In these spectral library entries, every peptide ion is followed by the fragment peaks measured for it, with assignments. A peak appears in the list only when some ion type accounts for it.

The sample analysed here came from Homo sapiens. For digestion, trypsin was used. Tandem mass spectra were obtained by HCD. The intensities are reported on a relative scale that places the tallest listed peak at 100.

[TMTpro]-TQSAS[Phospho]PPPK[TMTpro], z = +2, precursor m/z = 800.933
195.112 3 internal PP
305.213 13 tag ion
406.260 12 b1
451.318 14 y1
534.319 13 b2
548.370 31 y2
593.355 3 a3
603.339 3 b3-H2O
621.350 14 b3
645.423 48 y3
664.393 3 a4
692.387 10 b4
724.466 3 y4-H2O
742.475 89 y4
751.942 100 precursor-H3PO4^2+
761.408 79 b5-H3PO4
791.926 4 precursor-H2O^2+
811.497 5 y5-H3PO4
858.461 7 b6-H3PO4
882.532 4 y6-H3PO4
ID confidence: high